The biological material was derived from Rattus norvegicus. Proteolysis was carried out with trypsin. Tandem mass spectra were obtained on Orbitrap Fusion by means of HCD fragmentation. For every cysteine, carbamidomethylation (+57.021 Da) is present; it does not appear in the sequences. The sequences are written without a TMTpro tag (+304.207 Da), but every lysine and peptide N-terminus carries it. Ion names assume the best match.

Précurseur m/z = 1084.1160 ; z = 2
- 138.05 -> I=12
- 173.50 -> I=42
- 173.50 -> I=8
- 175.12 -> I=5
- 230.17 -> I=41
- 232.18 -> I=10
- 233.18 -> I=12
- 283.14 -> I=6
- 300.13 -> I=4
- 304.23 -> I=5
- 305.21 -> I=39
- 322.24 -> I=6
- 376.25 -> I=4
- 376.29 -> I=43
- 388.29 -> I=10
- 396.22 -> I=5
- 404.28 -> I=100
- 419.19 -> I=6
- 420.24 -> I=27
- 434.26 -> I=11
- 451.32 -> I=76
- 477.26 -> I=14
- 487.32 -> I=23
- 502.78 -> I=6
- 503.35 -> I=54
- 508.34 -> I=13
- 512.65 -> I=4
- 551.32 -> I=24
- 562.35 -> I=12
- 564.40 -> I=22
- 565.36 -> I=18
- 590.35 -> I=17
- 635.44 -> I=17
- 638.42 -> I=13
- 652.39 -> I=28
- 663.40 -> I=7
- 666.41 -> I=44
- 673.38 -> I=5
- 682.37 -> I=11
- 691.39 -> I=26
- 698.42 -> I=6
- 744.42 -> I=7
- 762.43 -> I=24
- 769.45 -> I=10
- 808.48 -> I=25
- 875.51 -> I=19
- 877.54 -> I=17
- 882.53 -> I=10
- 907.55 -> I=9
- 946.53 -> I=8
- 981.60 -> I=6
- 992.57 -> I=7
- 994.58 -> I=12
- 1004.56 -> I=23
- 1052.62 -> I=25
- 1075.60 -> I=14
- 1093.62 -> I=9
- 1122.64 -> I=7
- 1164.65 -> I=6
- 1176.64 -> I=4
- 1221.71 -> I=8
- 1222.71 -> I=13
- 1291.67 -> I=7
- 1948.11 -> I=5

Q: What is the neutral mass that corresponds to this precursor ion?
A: The m/z less the proton mass (1.00728), all multiplied by 2, is 2166.217 Da.

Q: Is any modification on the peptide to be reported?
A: Yes; oxidation on M2.

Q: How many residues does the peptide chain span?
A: Its length is 16 residues.

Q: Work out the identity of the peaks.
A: internal PNA = 283.14, cleaved tag = 305.21, a(1) = 376.29, internal PNAI = 396.22, b(1) = 404.28, y(1) = 451.32, b(2)-CH4SO = 487.32, y(2) = 508.34, b(2) = 551.32, y(3) = 565.36, y(4) = 652.39, b(4)-CH4SO = 698.42, b(5)-CH4SO = 769.45, y(6) = 808.48, b(6)-CH4SO = 882.53, y(7) = 907.55, b(6) = 946.53, b(7)-CH4SO = 981.60, y(8) = 994.58, y(9) = 1122.64, y(10) = 1221.71

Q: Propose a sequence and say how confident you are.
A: VM[Oxidation]PNAIVQSVGVSGGK
Confidence in the match: highly likely, 90%

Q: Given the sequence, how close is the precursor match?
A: The theoretical m/z is 1084.1237, which gives an error of -7.1 ppm.

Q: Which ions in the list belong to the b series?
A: b1, b2 and b6.